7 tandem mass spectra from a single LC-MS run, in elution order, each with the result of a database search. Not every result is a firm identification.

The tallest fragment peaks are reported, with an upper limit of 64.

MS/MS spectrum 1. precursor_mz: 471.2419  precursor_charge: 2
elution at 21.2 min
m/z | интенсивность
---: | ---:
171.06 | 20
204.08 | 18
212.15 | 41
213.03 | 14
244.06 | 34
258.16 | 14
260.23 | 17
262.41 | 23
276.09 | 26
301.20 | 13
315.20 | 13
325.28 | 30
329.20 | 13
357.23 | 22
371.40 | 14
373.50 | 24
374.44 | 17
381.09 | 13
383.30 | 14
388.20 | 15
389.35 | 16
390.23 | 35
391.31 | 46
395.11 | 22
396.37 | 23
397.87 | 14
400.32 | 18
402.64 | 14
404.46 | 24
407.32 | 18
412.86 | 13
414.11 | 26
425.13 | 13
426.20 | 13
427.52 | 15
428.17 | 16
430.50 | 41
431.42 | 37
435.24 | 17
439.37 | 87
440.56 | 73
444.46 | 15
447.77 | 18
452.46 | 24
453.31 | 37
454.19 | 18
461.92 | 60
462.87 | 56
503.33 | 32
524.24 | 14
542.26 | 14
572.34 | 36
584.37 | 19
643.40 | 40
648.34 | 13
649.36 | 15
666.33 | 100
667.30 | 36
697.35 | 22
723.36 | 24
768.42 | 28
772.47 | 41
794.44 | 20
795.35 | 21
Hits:
1. M(+15.99)KYINEK (prob. 90%)
Annotation:
258.16,b2-H2O or y2-H2O
276.09,y2 or b2
390.23,y3
397.87,y6²⁺
461.92,precursor-H2O²⁺
503.33,y4
648.34,b5-H2O or y5-H2O
649.36,y5-NH3 or b5-NH3
666.33,y5
667.30,y5+i
794.44,y6
795.35,b6

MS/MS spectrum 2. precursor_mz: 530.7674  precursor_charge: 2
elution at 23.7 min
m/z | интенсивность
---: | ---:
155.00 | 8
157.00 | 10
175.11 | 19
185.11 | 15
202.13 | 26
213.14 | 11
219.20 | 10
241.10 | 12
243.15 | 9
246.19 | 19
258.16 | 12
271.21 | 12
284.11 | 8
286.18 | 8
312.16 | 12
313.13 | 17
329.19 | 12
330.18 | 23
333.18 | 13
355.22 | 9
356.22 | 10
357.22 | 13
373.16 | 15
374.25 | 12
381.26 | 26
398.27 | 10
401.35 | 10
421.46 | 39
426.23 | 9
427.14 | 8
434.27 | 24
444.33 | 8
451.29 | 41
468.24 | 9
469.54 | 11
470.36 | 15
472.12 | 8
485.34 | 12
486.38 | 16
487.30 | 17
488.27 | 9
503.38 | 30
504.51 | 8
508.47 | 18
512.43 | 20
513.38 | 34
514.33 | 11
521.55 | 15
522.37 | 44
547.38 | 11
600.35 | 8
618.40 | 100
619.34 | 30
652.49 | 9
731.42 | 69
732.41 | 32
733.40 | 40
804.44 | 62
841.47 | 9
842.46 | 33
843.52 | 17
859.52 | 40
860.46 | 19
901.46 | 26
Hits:
1. SNQLDEQVK (prob. 99%)
Annotation:
185.11,b2-NH3
202.13,b2
246.19,y2
312.16,b3-H2O
313.13,b3-NH3
330.18,b3
357.22,y3-NH3 or y6-H2O²⁺
374.25,y3
426.23,b4-NH3
485.34,y4-H2O
487.30,y8²⁺
503.38,y4
504.51,y4+i
600.35,y5-H2O
618.40,y5
619.34,y5+i
731.42,y6
732.41,y6+i
841.47,y7-H2O
842.46,y7-NH3
843.52,y7-NH3+i
859.52,y7
860.46,y7+i

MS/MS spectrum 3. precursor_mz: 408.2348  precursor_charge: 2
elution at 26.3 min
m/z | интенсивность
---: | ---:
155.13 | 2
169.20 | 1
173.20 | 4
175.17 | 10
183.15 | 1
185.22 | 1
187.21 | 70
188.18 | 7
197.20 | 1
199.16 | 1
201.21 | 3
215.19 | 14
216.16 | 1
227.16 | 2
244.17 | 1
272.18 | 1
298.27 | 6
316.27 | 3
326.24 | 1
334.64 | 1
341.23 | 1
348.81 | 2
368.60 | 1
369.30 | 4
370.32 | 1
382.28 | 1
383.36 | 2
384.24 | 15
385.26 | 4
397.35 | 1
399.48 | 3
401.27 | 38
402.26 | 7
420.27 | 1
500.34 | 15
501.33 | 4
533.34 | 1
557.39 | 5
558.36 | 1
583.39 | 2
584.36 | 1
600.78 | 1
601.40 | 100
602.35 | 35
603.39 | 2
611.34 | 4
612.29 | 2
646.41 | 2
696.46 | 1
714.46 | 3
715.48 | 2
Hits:
1. TLTVPER (prob. 85%)
2. something else (prob. 15%)
Annotation:
175.17,y1
187.21,a2
215.19,b2
298.27,b3-H2O
316.27,b3
348.81,y6-H2O²⁺
384.24,y3-NH3
385.26,y3-NH3+i
399.48,precursor-H2O²⁺
401.27,y3
402.26,y3+i
500.34,y4
501.33,y4+i
601.40,y5
602.35,y5+i
714.46,y6
715.48,y6+i

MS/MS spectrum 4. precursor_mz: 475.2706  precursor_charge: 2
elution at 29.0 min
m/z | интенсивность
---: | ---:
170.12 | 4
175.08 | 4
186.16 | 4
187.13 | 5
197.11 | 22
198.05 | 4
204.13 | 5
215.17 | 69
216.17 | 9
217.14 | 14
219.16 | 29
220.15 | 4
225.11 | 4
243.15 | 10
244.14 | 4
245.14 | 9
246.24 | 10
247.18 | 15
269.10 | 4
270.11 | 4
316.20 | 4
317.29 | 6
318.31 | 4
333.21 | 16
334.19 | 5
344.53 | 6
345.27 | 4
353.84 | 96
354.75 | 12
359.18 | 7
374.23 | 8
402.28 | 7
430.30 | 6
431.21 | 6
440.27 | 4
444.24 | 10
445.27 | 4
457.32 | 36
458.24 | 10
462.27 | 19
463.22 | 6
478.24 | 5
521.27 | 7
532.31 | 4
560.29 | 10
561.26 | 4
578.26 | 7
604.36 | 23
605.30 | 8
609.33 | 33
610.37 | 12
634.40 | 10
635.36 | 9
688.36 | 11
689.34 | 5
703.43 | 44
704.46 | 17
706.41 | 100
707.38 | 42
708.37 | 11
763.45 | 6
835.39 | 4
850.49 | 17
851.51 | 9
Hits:
1. VFVSDGVVK (prob. 85%)
2. something else (prob. 15%)
Annotation:
219.16,a2
246.24,y2
247.18,b2
345.27,y3
402.28,y4
604.36,y6
605.30,b6
703.43,y7
850.49,y8
851.51,y8+i

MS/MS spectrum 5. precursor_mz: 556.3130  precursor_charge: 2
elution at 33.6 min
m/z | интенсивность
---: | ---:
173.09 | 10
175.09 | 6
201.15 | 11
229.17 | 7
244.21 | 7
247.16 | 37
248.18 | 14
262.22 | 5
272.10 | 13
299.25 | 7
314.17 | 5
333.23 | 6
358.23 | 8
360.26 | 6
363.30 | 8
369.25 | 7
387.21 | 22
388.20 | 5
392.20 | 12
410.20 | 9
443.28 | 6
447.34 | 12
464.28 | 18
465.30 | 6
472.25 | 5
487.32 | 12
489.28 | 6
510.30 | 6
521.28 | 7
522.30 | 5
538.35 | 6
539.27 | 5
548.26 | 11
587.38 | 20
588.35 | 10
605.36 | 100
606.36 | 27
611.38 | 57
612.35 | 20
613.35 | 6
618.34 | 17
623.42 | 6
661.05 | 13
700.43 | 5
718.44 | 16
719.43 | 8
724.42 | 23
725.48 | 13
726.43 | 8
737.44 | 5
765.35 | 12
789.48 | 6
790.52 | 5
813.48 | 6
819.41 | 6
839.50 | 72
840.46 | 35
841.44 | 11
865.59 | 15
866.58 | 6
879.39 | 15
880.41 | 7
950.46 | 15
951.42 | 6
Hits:
1. GDVPEILRGR (prob. 55%)
2. something else (prob. 45%)
Annotation:
173.09,b2
175.09,y1
244.21,a3
272.10,b3
369.25,b4
611.38,b6
612.35,b6+i
724.42,b7
725.48,b7+i

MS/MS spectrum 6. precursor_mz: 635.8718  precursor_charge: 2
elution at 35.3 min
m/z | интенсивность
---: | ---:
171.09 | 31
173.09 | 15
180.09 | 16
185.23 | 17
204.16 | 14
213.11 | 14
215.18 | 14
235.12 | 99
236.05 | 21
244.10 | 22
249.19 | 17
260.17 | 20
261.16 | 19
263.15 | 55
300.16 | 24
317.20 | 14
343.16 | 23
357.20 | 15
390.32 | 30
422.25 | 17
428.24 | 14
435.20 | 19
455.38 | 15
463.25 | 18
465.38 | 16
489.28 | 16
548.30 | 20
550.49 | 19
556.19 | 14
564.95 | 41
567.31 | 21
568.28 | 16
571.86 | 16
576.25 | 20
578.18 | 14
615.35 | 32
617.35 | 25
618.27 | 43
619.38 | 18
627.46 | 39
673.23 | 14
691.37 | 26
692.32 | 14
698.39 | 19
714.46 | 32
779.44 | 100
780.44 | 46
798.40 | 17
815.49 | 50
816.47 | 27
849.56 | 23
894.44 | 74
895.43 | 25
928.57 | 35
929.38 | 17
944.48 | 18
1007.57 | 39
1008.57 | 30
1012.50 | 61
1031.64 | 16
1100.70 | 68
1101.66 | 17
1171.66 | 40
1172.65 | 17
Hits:
1. VAGDLTVNQLLK (prob. 95%)
Annotation:
171.09,b2
260.17,y2
343.16,b4
428.24,a5
615.35,y5
714.46,y6
815.49,y7
816.47,y7+i
928.57,y8
929.38,y8+i
1100.70,y10
1101.66,y10+i
1171.66,y11
1172.65,y11+i

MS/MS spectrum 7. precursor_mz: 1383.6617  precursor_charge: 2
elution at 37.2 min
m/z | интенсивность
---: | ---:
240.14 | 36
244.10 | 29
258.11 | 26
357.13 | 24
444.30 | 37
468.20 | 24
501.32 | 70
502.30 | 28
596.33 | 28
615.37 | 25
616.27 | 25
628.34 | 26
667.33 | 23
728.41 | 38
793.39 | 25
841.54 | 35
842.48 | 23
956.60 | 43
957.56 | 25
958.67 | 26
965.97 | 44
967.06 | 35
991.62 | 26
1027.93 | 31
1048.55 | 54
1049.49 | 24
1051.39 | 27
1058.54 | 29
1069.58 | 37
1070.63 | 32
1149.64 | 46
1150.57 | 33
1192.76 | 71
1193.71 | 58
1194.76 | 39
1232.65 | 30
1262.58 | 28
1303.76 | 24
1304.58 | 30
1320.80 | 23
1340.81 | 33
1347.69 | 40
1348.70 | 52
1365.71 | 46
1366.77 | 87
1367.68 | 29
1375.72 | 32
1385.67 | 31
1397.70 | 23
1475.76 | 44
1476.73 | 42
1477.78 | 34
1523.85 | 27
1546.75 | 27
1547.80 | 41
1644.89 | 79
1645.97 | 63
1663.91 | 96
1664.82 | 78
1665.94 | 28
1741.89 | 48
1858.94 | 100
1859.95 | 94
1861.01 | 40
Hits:
1. ITGSGSDNPDQTAFLITGPDYSGDIPK (prob. 90%)
Annotation:
244.10,y2 or a3
357.13,y3
616.27,y6
991.62,y9
1048.55,y10
1049.49,y10+i
1149.64,y11
1150.57,y11+i
1262.58,y12
1375.72,y13

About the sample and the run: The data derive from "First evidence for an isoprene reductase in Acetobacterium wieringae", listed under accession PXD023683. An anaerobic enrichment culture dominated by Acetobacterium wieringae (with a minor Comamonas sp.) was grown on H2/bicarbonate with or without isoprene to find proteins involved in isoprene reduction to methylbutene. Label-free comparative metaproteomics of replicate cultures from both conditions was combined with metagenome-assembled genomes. Experimental condition: organism: enrichment culture (Acetobacterium wieringae and Comamonas sp.); material: cells; medium: H2/bicarbonate minimal medium; treatment: no isoprene; time: 10 days. Digestion was done with trypsin. Fragmentation was carried out by HCD, with Orbitrap Fusion Lumos as the instrument. Fragment m/z values are accurate only to about 0.5.